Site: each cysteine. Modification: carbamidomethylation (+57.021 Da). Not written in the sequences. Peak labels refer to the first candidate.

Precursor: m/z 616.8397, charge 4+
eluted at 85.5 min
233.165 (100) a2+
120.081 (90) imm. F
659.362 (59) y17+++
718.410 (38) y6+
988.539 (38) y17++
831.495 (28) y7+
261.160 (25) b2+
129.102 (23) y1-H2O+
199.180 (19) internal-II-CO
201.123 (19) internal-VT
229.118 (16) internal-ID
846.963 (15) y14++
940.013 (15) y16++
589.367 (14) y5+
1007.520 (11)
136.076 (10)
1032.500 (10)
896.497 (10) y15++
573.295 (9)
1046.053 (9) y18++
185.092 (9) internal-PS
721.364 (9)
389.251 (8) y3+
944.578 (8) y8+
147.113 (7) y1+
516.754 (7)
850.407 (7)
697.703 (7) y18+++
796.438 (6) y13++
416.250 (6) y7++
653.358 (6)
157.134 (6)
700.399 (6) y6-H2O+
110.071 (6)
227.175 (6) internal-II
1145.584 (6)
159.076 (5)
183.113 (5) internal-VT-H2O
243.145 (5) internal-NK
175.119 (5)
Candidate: FIIDPSVTKEFNELIESINKK
P(correct): 0.99
Elemental formula: C113H182N26O35
Precursor error: +1.5 ppm
Share of listed intensity explained: 86%
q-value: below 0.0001

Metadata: The study's record names Sulfurospirillum multivorans and Sulfurospirillum cavolei NBRC 109482. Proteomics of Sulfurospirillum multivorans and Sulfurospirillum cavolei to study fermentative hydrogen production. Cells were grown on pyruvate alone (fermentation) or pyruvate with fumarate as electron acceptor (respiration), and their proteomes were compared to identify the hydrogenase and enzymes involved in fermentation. Protease: trypsin. MS/MS on Orbitrap Fusion, fragmentation by HCD.